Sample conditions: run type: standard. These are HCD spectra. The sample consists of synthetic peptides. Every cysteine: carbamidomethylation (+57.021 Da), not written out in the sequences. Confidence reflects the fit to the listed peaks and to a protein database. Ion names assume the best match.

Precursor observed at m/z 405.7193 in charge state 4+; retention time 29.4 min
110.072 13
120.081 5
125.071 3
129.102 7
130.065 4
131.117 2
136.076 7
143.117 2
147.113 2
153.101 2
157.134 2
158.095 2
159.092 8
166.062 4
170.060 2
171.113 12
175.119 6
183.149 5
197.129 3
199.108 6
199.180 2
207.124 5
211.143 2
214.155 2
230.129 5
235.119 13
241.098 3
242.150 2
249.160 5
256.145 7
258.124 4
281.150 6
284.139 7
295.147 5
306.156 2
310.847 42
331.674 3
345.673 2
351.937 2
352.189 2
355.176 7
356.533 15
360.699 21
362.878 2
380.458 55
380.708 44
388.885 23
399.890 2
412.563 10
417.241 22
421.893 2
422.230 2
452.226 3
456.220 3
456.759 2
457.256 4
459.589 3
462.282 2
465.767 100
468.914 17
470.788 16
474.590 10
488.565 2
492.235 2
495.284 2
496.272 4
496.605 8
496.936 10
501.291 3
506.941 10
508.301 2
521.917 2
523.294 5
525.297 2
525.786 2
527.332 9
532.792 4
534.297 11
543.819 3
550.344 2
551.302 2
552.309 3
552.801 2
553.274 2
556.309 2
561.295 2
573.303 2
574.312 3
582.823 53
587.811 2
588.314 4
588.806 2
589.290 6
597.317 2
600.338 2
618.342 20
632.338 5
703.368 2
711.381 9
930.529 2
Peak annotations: 175.12 is y1; 360.70 is y6++; 417.24 is y7++; 930.53 is y8; 465.77 is y8++; 310.85 is y8+++; 534.30 is y9++; 356.53 is y9+++; 582.82 is y10++; 388.89 is y10+++; 618.34 is y11++; 412.56 is y11+++; 711.38 is y12++; 474.59 is y12+++; 506.94 is y13+++; 380.46 is y13++++; 199.11 is b2; 456.22 is b4; 553.27 is b5; 345.67 is b6++; 158.10 is y1-NH3; 703.37 is y6-NH3; 352.19 is y6-NH3++; 457.26 is y8-NH3++; 525.79 is y9-NH3++; 574.31 is y10-NH3++; 171.11 is a2; 183.15 is internal PL-CO; 207.12 is internal PH-CO; 211.14 is internal PL; 230.13 is internal WA-CO; 235.12 is internal PH; 256.15 is internal PW-CO; 258.12 is internal WA; 284.14 is internal PW; 306.16 is internal APH; 355.18 is internal PWA; 452.23 is internal PWAP; 492.24 is internal WAPH; 589.29 is internal PWAPH; 110.07 is Imm-H; 120.08 is Imm-F; 159.09 is Imm-W; 380.71 is y13++++ 13C
Peptide: TPWAPHPLGFQGRR
ID confidence: 0.99
Chemical formula: C75H110N24O17; Explained intensity: 74%; Cleavages seen: 9 of 13